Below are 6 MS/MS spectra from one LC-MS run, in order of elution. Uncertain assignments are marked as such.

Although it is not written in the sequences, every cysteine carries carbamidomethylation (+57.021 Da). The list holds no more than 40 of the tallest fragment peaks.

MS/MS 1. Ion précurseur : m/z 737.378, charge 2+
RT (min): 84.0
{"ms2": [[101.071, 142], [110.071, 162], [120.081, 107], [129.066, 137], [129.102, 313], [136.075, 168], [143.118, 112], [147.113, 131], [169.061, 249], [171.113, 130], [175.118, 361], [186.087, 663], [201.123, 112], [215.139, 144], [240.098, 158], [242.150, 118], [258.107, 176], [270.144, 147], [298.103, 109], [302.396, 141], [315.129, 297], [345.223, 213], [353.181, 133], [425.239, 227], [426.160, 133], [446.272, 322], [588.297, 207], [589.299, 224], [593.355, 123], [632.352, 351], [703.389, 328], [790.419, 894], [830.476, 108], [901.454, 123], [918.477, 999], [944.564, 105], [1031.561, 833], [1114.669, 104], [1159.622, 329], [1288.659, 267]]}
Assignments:
101.071	immonium Q
143.118	int. GL-CO
169.061	b2-NH3
171.113	int. GL
175.118	y1
186.087	b2
240.098	int. QE-H2O
242.150	int. QL
258.107	int. QE
298.103	b3-NH3
315.129	b3
345.223	y3
426.160	b4-NH3
446.272	y4
632.352	y5
703.389	y6
790.419	y7
901.454	y8-NH3
918.477	y8
1031.561	y9
1159.622	y10
1288.659	y11
Top hit: GQEQLQSAWTGLR, probability 99%
Chemical formula: C63H100N20O21
Calculated monoisotopic mass: 1472.7372 Da
Backbone bonds with an ion: 10 of 12
Order not shown by the fragments: G1-Q2, G11-L12

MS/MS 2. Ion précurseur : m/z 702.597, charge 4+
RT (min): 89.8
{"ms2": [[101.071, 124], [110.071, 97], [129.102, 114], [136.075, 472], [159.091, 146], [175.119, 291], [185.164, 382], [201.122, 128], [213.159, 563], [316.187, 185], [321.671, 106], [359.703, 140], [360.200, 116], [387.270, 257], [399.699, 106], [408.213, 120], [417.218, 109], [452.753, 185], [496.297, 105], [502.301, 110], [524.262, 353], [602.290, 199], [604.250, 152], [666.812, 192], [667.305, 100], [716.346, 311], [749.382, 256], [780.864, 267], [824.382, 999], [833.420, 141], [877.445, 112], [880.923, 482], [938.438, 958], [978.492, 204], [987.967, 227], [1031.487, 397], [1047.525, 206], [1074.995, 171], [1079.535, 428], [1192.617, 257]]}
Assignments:
136.075	immonium Y
159.091	immonium W
175.119	y1
185.164	int. VL-CO
201.122	int. LS
213.159	int. VL
321.671	b5-NH3++
387.270	y3
408.213	b7-H2O++
417.218	b7++
496.297	b4
502.301	y4
524.262	b9++
602.290	y9++
666.812	y10++
667.305	y10++ iso1
716.346	y11++
780.864	y12++
824.382	y13++
833.420	b7
880.923	y14++
938.438	y15++
987.967	y16++
1031.487	y17++
1047.525	b9
1074.995	y18++
Top hit: RKPNYSSVDLSEVEWEDRDDVLR, probability 99%
Chemical formula: C120H187N35O43
Calculated monoisotopic mass: 2806.3522 Da
Backbone bonds with an ion: 14 of 22
Order not shown by the fragments: R1-N4, W15-D19, V21-L22

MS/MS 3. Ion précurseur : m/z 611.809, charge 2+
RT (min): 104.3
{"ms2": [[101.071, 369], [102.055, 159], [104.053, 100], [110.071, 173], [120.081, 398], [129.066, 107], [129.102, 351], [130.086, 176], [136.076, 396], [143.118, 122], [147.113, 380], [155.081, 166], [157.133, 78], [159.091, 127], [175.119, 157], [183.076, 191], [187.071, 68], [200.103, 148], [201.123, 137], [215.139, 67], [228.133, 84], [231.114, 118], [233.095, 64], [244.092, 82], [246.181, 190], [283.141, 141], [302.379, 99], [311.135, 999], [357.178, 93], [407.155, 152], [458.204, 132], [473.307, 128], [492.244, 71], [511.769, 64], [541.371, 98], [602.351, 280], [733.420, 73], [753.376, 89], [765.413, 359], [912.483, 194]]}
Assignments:
101.071	immonium Q
102.055	immonium E
120.081	immonium F
129.102	y1-H2O
130.086	y1-NH3
136.076	immonium Y
147.113	y1
155.081	a2
183.076	b2
200.103	int. AQ
228.133	int. NI
244.092	int. EN
246.181	y2
283.141	a3
311.135	b3
357.178	int. ENI
407.155	int. YEN
458.204	b4
473.307	y4
511.769	y8-H2O++
602.351	y5
765.413	y6
912.483	y7
Top hit: [Gln->pyro-Glu]-QAQFYENIVK, probability 99%
Chemical formula: C57H83N13O17
Calculated monoisotopic mass: 1221.6030 Da
Backbone bonds with an ion: 7 of 9
Order not shown by the fragments: Q1-A2, N7-I8

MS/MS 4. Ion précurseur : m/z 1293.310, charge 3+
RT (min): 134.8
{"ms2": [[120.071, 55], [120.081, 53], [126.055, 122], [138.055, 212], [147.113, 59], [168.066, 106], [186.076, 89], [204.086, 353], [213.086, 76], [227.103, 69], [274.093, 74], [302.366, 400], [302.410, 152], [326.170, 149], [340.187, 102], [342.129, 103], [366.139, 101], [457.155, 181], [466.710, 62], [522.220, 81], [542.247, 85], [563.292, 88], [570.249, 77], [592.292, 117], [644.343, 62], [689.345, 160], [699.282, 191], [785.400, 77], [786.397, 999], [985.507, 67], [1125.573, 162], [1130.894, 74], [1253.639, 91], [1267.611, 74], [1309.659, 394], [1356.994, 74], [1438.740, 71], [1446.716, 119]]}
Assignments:
120.081	immonium F
147.113	y1
213.086	int. PD
227.103	int. EP
326.170	int. PDL
340.187	int. IEP
342.129	int. PDE
457.155	int. PDED
563.292	y11++
592.292	y6
689.345	y7
699.282	int. PDEDIE
785.400	b7
786.397	y8
985.507	b9
1125.573	y11
1309.659	y13
Top hit: GKEIDLESIFSLNPDLVPDEDIEPSPELPPPSSSSK, probability 45% / GKEIDLESIFSLNPDLVPDEDIEPSPEIPPPSSSSK, probability 45%

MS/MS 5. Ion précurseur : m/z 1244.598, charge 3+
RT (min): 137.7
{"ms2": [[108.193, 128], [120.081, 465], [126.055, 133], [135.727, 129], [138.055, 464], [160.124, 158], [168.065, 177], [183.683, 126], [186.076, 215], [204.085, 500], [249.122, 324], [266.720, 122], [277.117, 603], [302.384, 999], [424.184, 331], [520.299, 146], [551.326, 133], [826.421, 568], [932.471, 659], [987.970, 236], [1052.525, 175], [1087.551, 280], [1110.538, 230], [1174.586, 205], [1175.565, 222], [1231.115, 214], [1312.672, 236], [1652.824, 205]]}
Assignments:
120.081	immonium F
249.122	a2
277.117	b2
424.184	b3
826.421	y15++
932.471	y17++
987.970	y18-NH3++
1087.551	y10
1174.586	y21++
1231.115	y22++
1312.672	y12
Top hit: EFFVDDFEELLEVQQPDPNQPKPEGDQMAVLK, probability 90%
Chemical formula: C167H251N39O56S
Calculated monoisotopic mass: 3730.7713 Da
Backbone bonds with an ion: 8 of 31
Source protein: Disco-interacting protein 2 homolog A (Dip2a, Q8BWT5)
Species: Mus musculus
Order not shown by the fragments: E1-F2, V4-L10, E12-Q15, P16-D17, P18-Q20, P21-K22, P23-K32

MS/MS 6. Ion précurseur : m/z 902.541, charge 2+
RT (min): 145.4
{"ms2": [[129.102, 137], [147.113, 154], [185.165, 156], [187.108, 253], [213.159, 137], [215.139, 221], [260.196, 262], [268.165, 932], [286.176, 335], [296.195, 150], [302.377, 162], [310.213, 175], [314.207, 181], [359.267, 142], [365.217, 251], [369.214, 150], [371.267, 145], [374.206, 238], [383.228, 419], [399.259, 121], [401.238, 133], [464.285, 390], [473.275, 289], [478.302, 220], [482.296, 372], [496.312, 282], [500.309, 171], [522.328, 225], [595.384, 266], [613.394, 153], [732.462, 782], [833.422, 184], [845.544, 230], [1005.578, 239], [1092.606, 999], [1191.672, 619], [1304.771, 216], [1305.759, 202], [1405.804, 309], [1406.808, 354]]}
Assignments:
129.102	y1-H2O
147.113	y1
185.165	int. VI-CO
187.108	b2
213.159	int. VI
215.139	int. IT
260.196	y2
268.165	b3-H2O
286.176	b3
296.195	int. VIT-H2O
314.207	int. VIT
359.267	y3
371.267	a4
374.206	int. PLY
399.259	b4
401.238	int. SVIT
473.275	int. PLYV
482.296	b5-H2O
500.309	b5
522.328	y4
595.384	b6-H2O
613.394	b6
732.462	y6
845.544	y7
1005.578	y8
1092.606	y9
1191.672	y10
1304.771	y11
1305.759	y11 iso1
1405.804	y12
1406.808	y12 iso1
Top hit: VSVITLVSCLPLYVLK, probability 99%
Chemical formula: C85H146N18O22S
Calculated monoisotopic mass: 1803.0580 Da
Backbone bonds with an ion: 13 of 15
Order not shown by the fragments: V1-S2, P11-L12

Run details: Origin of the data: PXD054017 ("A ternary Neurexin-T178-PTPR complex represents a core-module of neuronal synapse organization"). Species listed for the study: Mus musculus and Rattus norvegicus. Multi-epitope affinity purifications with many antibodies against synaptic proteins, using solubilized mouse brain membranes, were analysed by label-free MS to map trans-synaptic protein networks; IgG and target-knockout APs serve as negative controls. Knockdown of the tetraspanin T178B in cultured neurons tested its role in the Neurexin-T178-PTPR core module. Sample conditions: material: brain membrane fraction; treatment: none (input membranes); method: Q Exactive HF-X, HCD top25. Cleaved with trypsin. The technique used to fragment the peptides was HCD.